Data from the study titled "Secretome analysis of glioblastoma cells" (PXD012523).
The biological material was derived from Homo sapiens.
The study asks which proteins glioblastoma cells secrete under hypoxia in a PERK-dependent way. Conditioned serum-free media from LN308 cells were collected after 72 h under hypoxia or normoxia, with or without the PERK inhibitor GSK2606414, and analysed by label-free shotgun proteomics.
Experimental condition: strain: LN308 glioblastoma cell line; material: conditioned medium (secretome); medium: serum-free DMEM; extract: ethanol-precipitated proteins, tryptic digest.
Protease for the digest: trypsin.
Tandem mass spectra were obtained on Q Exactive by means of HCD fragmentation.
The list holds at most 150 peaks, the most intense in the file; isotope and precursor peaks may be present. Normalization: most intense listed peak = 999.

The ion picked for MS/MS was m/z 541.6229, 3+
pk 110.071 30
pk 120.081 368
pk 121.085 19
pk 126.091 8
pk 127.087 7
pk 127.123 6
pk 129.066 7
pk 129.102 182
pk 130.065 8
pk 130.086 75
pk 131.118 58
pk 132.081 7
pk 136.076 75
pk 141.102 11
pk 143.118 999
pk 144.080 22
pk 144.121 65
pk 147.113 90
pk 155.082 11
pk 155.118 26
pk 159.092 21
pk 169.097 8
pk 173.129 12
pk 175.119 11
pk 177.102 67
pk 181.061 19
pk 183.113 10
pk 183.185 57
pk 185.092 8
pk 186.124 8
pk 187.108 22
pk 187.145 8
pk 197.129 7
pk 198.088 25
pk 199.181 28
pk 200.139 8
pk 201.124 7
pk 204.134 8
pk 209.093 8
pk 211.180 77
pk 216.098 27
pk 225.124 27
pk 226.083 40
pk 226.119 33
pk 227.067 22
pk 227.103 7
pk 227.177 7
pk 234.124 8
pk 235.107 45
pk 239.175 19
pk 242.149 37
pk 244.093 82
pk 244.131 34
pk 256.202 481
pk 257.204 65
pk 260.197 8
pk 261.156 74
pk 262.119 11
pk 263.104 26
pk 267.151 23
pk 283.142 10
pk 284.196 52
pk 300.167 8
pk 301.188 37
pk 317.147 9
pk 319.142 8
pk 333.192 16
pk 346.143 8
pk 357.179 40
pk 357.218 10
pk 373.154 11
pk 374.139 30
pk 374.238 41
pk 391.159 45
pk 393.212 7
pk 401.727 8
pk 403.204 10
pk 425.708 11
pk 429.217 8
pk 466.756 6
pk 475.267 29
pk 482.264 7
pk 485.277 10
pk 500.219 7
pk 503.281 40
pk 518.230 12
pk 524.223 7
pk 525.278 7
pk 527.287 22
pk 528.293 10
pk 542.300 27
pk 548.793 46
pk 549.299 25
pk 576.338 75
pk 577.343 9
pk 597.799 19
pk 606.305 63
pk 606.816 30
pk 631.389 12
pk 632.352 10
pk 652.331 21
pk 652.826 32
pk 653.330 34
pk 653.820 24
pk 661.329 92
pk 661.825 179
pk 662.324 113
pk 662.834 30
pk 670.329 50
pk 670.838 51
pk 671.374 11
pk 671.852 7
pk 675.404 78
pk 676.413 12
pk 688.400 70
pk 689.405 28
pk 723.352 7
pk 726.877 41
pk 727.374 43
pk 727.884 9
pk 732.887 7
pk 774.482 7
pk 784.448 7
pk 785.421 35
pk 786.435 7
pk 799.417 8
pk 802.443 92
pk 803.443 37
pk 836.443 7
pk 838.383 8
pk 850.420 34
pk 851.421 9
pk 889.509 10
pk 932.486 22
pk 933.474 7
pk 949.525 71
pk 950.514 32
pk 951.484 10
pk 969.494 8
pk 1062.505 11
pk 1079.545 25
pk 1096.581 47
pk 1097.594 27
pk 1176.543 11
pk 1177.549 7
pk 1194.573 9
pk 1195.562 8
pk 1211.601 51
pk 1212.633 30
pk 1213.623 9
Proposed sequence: (cam)-LLQDFFNGKELNK (0.85)
Modifications: carbamidomethylation on the N-terminus; Chemical formula: C74H115N19O22; Cleavages seen: 10 of 12; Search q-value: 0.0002; Residues the ladder does not order: G8-K9
Identified fragments:
y1 147.113
y2 261.156
y3 374.238
y4 503.281
y6 688.400
y7 802.443
y7++ 401.727
y9 1096.581
y9++ 548.793
y10 1211.601
y10++ 606.305
y11++ 670.329
y12++ 726.877
b2 284.196
b4 527.287
y1-H2O 129.102
y1-NH3 130.086
y2-NH3 244.131
y3-NH3 357.218
y4-H2O 485.277
y6-NH3 671.374
y7-NH3 785.421
y7-NH3++ 393.212
y8-NH3 932.486
y9-NH3 1079.545
y10-NH3 1194.573
y10-NH3++ 597.799
y11-H2O++ 661.329
y11-NH3++ 661.825
a1 143.118
a2 256.202
int GK 186.124
int QD-CO 216.098
int FN-CO 234.124
int DF-CO 235.107
int LQ 242.149
int QD 244.093
int FN 262.119
int DF 263.104
int NGK 300.167
int FNG 319.142
int LQD 357.179
int QDF 391.159
Imm-F 120.081
Imm-F isotope 121.085
a1 isotope 144.121
a2 isotope 257.204
b4 isotope 528.293
y9++ isotope 549.299
y11-NH3++ isotope 662.324
y6 isotope 689.405
y12++ isotope 727.374
y7 isotope 803.443
y9 isotope 1097.594